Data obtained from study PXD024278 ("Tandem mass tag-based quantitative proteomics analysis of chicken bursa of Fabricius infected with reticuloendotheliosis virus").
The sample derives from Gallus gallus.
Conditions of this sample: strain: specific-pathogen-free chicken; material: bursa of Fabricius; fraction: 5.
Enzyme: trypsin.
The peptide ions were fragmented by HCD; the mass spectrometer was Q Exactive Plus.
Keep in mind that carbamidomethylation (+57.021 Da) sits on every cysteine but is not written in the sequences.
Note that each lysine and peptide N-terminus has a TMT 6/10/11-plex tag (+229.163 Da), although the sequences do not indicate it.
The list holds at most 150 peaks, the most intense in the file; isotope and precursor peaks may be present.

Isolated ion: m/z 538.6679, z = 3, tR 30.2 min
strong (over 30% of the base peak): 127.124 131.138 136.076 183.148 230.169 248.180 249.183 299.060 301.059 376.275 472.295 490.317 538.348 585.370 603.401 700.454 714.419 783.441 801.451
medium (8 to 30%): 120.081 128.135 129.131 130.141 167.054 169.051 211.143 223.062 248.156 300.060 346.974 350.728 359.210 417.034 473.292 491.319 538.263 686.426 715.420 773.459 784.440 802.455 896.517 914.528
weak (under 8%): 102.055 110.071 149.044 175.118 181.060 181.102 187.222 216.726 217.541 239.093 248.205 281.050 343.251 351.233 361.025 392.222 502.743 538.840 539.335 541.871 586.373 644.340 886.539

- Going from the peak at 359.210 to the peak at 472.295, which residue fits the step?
  The peaks are 113.085 apart, matching leucine or isoleucine (L/I) with residue mass 113.084.

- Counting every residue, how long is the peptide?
  It contains 10 residues.

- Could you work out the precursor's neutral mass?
  1612.982 Da, i.e. (m/z − 1.00728) × 3.

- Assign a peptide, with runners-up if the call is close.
  ELLESLPLNK (99%)

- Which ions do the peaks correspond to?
  y(1): 376.275
y(2): 490.317
y(3): 603.401
y(4): 700.454
y(4)++: 350.728
b(1): 359.210
b(2): 472.295
b(3): 585.370
b(4): 714.419
b(5): 801.451
b(6): 914.528
y(2)-NH3: 473.292
b(5)-H2O: 783.441
b(6)-H2O: 896.517
a(4): 686.426
a(5): 773.459
a(6): 886.539
LP-CO internal: 183.148
LP internal: 211.143
immonium E: 102.055
intact tag: 230.169
tag reporter: 127.124
tag reporter: 128.135
tag reporter: 129.131
tag reporter: 130.141
tag reporter: 131.138
y(4)++ iso1: 351.233
y(2) iso1: 491.319
b(3) iso1: 586.373
b(4) iso1: 715.420
b(5)-H2O iso1: 784.440
b(5) iso1: 802.455

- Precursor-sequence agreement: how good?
  Since the calculated m/z is 538.6675, the error works out to +0.8 ppm.

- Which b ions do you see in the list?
  b1, b2, b3, b4, b5 and b6.

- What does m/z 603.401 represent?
  What appears at m/z 603.401 is y(3), namely the last 3 residues (LNK), charge 1+.